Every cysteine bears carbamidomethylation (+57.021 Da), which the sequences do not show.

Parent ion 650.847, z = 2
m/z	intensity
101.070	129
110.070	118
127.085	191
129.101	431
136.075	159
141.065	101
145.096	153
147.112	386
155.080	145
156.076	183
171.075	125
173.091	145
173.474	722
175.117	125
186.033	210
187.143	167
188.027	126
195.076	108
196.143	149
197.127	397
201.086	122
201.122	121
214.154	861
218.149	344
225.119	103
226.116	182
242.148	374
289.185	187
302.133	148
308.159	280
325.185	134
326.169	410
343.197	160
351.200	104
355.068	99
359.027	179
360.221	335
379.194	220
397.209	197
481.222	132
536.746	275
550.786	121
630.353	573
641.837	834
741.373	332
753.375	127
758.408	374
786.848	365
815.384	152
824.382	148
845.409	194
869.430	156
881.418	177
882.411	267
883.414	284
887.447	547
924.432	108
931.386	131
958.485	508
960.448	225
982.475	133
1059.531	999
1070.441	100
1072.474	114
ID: QLTAEQGNVAAAK
ID confidence: 99%
Runners-up: none in contention
PTMs: none
Monoisotopic mass: 1299.6783 Da
Share of listed intensity explained: 58%
Bonds covered: 9 of 12
Observed mass: 1299.679 Da
Order taken from the database: Q1-L2, G7-V9
Annotated peaks:
1059.53	y11
214.15	a2
641.84	precursor-18^2+
630.35	y7
887.45	y9
958.49	y10
129.10	y1-18
326.17	b3-17
147.11	y1
242.15	b2
758.41	y8
218.15	y2
360.22	y4
741.37	y8-17
397.21	b4-17
289.19	y3
343.20	b3
869.43	y9-18
145.10	TA-28 internal
824.38	b8-18
302.13	TAE internal
173.09	TA internal
155.08	TA-18 internal
325.19	b3-18
101.07	a1
201.09	AE internal
201.12	y2-17
924.43	b9-17
225.12	b2-17

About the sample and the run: Sampled organism(s): Labeo rohita. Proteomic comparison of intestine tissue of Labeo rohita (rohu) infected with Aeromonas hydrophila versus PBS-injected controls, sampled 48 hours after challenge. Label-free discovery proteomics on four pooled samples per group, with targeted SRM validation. Recorded for this sample: material: intestine tissue; treatment: vehicle (PBS injection); time: 48 hours post infection. The peptides result from digestion with trypsin. Instrument: Orbitrap Fusion; fragmentation: HCD.